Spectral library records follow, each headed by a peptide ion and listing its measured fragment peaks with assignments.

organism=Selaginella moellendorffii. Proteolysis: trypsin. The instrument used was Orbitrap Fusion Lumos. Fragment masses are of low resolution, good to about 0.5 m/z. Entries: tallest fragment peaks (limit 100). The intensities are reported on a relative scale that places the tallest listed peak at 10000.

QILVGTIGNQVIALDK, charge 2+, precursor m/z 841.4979
446.4[966] y4|459.4[650]|559.6[1172] y5|608.5[2089]|626.6[1019]|
658.8[705] y6|669.9[759]|672.5[652]|677.1[677]|682.7[991]|
686.5[710]|690.6[1283]|707.7[1228] b7-H2O|708.7[1028]|717.5[2625]|
718.5[834]|721.0[1004]|721.6[995]|725.7[1517] b7|735.7[646]|
736.6[672]|746.7[1020]|756.7[916]|760.5[829]|767.8[648]|
781.7[1342]|782.8[1104]|783.7[775]|784.9[717]|785.7[740]|
786.6[812] y7|799.7[928]|801.6[749]|803.3[639]|804.5[1121]|
806.6[976]|807.6[1864]|808.6[1708]|809.7[1082]|810.8[875]|
812.8[1704]|814.0[905]|815.4[2087]|816.2[921]|818.4[729]|
819.4[995]|820.7[968]|821.5[999]|822.6[711]|823.9[4412]|
824.7[5430]|826.9[2026]|829.7[2058]|830.7[2404]|832.0[1102]|
832.9[10000] precursor-H2O++|833.7[1237]|858.8[744]|869.8[922]|871.7[896]|
878.7[1292] b9-H2O|879.7[1191]|883.6[4238]|884.6[2310]|885.6[773]|
889.9[639]|900.7[1230] y8|957.7[5591] y9|958.8[3848] y9 isotope|959.7[728]|
991.6[698]|992.6[779]|996.8[1147] a10|997.8[972]|1070.9[1602] y10|
1071.9[1247] y10 isotope|1075.2[681]|1075.8[7412]|1076.8[3740]|1083.8[1216]|
1084.7[1002]|1105.8[820] b11-H2O|1106.8[701]|1171.9[1720] y11|1172.8[982] y11 isotope|
1189.1[889]|1206.9[684]|1212.8[808]|1224.9[5020]|1225.9[1951]|
1228.9[4617] y12|1229.9[4219] y12 isotope|1230.9[906]|1237.0[998] b12|1237.9[876] b12 isotope|
1310.0[908] y13-H2O|1328.0[1764] y13|1329.0[1309] y13 isotope|1338.0[1050]|1422.0[650]
Posterior probability: 0.99